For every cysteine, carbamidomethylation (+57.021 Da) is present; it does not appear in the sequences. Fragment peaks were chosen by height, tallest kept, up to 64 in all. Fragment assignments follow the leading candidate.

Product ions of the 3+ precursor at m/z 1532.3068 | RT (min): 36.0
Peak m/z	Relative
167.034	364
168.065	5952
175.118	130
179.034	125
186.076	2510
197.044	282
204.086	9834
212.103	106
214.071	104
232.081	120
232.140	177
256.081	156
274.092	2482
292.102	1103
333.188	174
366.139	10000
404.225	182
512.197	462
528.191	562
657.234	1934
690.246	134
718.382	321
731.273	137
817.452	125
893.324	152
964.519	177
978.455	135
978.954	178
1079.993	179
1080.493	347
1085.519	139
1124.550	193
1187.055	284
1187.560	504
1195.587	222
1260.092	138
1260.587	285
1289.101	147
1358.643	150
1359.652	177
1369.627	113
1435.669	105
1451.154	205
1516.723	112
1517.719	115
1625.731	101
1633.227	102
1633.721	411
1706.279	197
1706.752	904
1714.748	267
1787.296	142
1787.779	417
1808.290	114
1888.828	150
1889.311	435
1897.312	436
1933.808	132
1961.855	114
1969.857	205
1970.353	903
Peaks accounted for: y1+ +R = 175.12, y2+ +G = 232.14, y3+ +T = 333.19, y4+ +A = 404.23, y7+ +SNL = 718.38, y8+ +V = 817.45, y9+ +F = 964.52, y10+ +C = 1124.55, y11+ +A = 1195.59, y12+ +Y = 1358.64, y14+ +GT = 1516.72, y18++ = 978.46, HexNAc-2H2O oxonium = 168.07, HexNAc-H2O oxonium = 186.08, HexNAc oxonium = 204.09, NeuAc-H2O oxonium = 274.09, NeuAc oxonium = 292.10, HexHexNAc oxonium = 366.14, HexHexNAcFuc oxonium = 512.20, Hex2HexNAc oxonium = 528.19, HexHexNAcNeuAc oxonium = 657.23, Y0++ = 1085.52, Y1++ = 1187.06, Y1+Fuc++ = 1260.09, Y3++ = 1369.63, int. PN = 212.10, y18++ isotope = 978.95, Y1++ isotope = 1187.56, Y1+Fuc++ isotope = 1260.59, y12+ isotope = 1359.65, y14+ isotope = 1517.72
What it could be:
1) ITPNNN[+2424.8671]GTYACFVSNLATGR: good, 90%
Mods: an N-glycan of composition HexNAc5Hex6Fuc1NeuAc1 on N6 | Chemical formula: C185H296N34O98S | Calculated monoisotopic mass: 4593.8944 Da | Precursor error: +0.9 ppm | Intensity explained: 84% | Bonds covered: 12 of 19 | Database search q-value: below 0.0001 | Precursor neutral mass: 4593.899 Da

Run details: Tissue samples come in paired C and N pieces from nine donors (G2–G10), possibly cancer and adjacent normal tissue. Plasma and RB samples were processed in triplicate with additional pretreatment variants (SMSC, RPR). Digestion was done with trypsin. How were the ions fragmented? By HCD.